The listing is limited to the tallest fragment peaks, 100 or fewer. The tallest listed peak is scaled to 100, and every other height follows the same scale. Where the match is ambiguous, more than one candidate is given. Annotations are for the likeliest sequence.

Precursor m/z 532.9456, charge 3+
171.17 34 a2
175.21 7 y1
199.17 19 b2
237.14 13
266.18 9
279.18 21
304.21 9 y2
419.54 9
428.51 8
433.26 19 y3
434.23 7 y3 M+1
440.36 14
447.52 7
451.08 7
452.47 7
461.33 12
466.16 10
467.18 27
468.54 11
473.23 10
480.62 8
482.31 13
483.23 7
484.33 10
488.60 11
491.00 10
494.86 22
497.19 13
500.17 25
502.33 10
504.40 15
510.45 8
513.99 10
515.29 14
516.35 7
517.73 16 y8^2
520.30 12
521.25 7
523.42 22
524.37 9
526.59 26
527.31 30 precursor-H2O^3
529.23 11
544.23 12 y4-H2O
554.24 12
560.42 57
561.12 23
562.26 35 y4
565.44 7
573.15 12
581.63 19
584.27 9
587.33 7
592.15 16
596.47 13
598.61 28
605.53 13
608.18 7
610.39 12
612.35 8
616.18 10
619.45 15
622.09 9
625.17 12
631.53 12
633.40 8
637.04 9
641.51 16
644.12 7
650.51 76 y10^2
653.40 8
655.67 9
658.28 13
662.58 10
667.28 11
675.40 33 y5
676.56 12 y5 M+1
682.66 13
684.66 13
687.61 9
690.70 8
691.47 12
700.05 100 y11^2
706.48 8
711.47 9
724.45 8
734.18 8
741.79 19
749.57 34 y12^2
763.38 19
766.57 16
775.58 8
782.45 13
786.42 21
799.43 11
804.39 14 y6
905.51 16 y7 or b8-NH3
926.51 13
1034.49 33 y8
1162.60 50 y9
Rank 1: VVVHKETELEEER [confident]
PTMs: none
Calculated monoisotopic mass: 1595.8155 Da
Mass error: -0.3 ppm
Matched intensity: 35%
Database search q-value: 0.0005
Protein match: Band 4.1-like protein 2 isoform X2 (EPB41L2, A0A6J0TD99)
Taxon: Pogona vitticeps
Precursor neutral mass: 1595.815 Da
Order not fixed by the main ion series: E6-T7

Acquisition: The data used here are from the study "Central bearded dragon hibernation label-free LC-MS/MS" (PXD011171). The biological source of the sample is Pogona vitticeps. Digestion enzyme: trypsin. Which instrument? Orbitrap Fusion Lumos. Fragment masses are of low resolution, good to about 0.5 m/z.